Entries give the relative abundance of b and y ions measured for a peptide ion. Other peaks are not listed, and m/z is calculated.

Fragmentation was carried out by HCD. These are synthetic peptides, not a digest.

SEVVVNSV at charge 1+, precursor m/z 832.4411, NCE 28
205.1183	4	y2
217.0819	19	b2
316.1503	90	b3
319.1612	10	y3
415.2187	100	b4
418.2296	10	y4
514.2871	25	b5
517.2980	4	y5
628.3301	4	b6
715.3621	7	b7

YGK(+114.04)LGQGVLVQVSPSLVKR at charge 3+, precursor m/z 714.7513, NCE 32
175.1190	25	y1
221.0921	3	b2
303.2139	4	y2
350.2292	14	y6++
393.7452	13	y7++
402.2823	5	y3
409.7114	1	b7++
459.2456	7	b8++
463.2299	23	b3
507.3087	3	y9++
515.3664	4	y4
515.7877	4	b9++
556.8430	5	y10++
565.3218	3	b10++
576.3140	18	b4
602.3984	9	y5
613.3850	5	y11++
629.3511	3	b11++
633.3355	6	b5
678.8853	2	b12++
691.4299	2	y13++
699.4512	74	y6
761.3940	11	b6
783.9699	8	y15++
786.4832	100	y7
818.4155	12	b7
840.5120	6	y16++
885.5516	66	y8
917.4839	33	b8
1013.6102	67	y9
1030.5680	27	b9
1112.6786	27	y10
1129.6365	10	b10
1225.7627	14	y11
1257.6949	4	b11

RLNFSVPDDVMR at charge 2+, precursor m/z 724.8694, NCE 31
175.1190	69	y1
306.1594	4	y2
405.2278	100	y3
520.2548	83	y4
531.3038	4	b4
618.3358	8	b5
717.4042	40	b6
732.3345	19	y6
918.4349	6	y8
929.4839	69	b8
1044.5109	96	b9
1065.5034	6	y9
1143.5793	19	b10
1179.5463	10	y10
1274.6198	19	b11
1292.6304	17	y11

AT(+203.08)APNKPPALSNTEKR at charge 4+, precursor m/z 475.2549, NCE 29
175.1190	9	y1
303.2139	10	y2
324.1772	5	y5++
367.6932	10	y6++
371.5401	1	y10+++
424.2352	7	y7++
432.2565	3	y3
452.2528	1	y12+++
484.6037	82	y13+++
508.2802	50	y9++
533.3042	7	y4
556.8066	66	y10++
575.3002	1	b15+++
620.8541	15	y11++
647.3471	15	y5
677.8755	12	y12++
683.3541	4	b12++
726.4019	100	y13++
734.3792	28	y6
761.9205	39	y14++
847.4632	7	y7
918.5003	3	y8
1015.5531	9	y9
1112.6058	37	y10

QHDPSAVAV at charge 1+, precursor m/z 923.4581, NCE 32
266.1248	44	b2
381.1517	100	b3
543.3137	67	y6
636.2736	29	b6
735.3420	65	b7
795.3995	13	y8
806.3792	30	b8

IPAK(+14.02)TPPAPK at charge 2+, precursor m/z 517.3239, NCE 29
147.1128	2	y1
211.1441	4	b2
244.1656	30	y2
282.1812	2	b3
315.2027	1	y3
376.7369	2	y7++
395.7447	2	b8++
412.2554	5	y4
424.2918	1	b4
444.2711	1	b9++
460.7818	100	y9++
509.3082	6	y5
525.3395	6	b5
610.3559	3	y6
752.4665	4	y7
790.4822	23	b8
823.5036	12	y8
920.5564	9	y9

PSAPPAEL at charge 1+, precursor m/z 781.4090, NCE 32
256.1292	3	b3
261.1445	1	y2
353.1819	5	b4
429.2344	13	y4
521.2719	3	b6
526.2871	100	y5
597.3243	4	y6
650.3144	5	b7

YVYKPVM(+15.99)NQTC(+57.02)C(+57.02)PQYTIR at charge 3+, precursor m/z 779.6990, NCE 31
175.1190	20	y1
263.1390	40	b2
288.2030	6	y2
389.2507	13	y3
426.2024	7	b3
449.2306	2	b7++
469.2317	4	y7++
506.2520	3	b8++
552.3140	16	y4
554.2973	3	b4
570.2813	5	b9++
620.8052	3	b10++
651.3501	1	b5
680.3726	10	y5
750.4185	5	b6
777.4254	100	y6
794.3392	1	y12++
892.3998	7	y14++
893.3915	5	b14++
897.4539	6	b7
937.4560	40	y7
956.4473	3	y15++
1011.4968	5	b8
1037.9790	7	y16++
1087.5132	1	y17++
1097.4867	42	y8
1139.5554	3	b9
1198.5343	31	y9
1240.6030	2	b10
1326.5929	3	y10
1440.6359	4	y11

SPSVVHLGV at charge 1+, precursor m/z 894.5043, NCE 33
185.0921	13	b2
272.1241	21	b3
371.1925	36	b4
425.2507	100	y4
470.2609	58	b5
524.3191	26	y5
607.3198	84	b6
623.3875	5	y6
710.4196	5	y7
720.4039	43	b7
777.4254	9	b8

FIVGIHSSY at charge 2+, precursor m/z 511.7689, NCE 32
182.0812	7	y1
261.1598	50	b2
269.1132	2	y2
360.2282	1	b3
381.6927	3	y7++
417.2496	1	b4
493.2041	47	y4
606.2882	6	y5
663.3097	36	y6
762.3781	100	y7
875.4622	10	y8

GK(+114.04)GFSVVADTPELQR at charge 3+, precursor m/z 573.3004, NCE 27
175.1190	5	y1
300.1666	6	b2
303.1775	3	y2
321.6821	44	y5++
345.6821	3	b6++
372.2060	10	y6++
395.2163	6	b7++
416.2616	9	y3
430.7349	2	b8++
488.2484	3	b9++
504.2565	6	b4
514.7722	2	y9++
538.7722	10	b10++
545.3042	10	y4
591.2885	6	b5
642.3569	100	y5
690.3569	69	b6
743.4046	26	y6
789.4254	27	b7
858.4316	38	y7
860.4625	8	b8
929.4687	41	y8
975.4894	9	b9
1028.5371	5	y9
1076.5371	7	b10